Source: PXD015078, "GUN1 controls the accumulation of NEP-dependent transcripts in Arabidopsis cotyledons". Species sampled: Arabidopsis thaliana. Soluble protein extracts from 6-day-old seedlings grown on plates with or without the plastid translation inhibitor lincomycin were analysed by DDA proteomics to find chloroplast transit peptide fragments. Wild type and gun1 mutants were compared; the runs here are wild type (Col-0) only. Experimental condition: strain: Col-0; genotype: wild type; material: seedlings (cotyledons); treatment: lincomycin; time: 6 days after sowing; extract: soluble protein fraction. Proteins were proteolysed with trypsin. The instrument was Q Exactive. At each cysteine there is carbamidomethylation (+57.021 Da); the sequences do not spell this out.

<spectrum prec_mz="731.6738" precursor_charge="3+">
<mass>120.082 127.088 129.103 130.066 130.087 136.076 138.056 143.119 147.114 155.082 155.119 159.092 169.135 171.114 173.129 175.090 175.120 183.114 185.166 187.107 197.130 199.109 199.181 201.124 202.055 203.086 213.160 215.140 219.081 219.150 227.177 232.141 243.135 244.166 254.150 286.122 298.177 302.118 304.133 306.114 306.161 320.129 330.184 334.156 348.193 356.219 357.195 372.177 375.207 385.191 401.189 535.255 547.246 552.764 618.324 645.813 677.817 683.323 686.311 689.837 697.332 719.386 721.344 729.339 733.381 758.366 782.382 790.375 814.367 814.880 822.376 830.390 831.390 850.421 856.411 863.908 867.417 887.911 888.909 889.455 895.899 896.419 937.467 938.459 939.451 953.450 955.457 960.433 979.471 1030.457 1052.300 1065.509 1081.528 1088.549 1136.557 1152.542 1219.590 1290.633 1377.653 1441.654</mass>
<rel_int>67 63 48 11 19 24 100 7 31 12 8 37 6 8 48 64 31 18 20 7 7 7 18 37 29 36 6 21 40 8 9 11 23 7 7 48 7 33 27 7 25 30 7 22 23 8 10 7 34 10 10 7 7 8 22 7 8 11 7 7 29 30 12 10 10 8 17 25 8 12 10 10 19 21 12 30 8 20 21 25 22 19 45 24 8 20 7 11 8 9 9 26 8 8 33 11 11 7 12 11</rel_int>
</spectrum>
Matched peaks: immonium F at 120.082, y_1-H2O at 129.103, y_1-NH3 at 130.087, y_1 at 147.114, b_2-CH4SO at 155.082, immonium W at 159.092, b_2 at 219.081, b_3-H2O at 302.118, int. SAM[Oxidation] at 306.114, b_3 at 320.129, int. TVF-H2O at 330.184, int. TVF at 348.193, y_3-H2O at 357.195, y_3 at 375.207, b_4-H2O at 401.189, y_12^2 at 677.817, y_6 at 719.386, y_13^2 at 721.344, y_14^2 at 814.367, y_7 at 850.421, y_15^2 at 887.911, y_8 at 937.467, y_17-NH3^2 at 979.471, y_9 at 1065.509, y_10 at 1136.557, y_11-CH4SO at 1219.590, y_12-CH4SO at 1290.633, y_13 at 1441.654
Leading candidate: AM[Oxidation]TVFWSAM[Oxidation]AQSMTSRPMK
Chance of being right: 0.99
Formula: C93H149N25O28S4
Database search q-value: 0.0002
Neutral mass: 2192.000 Da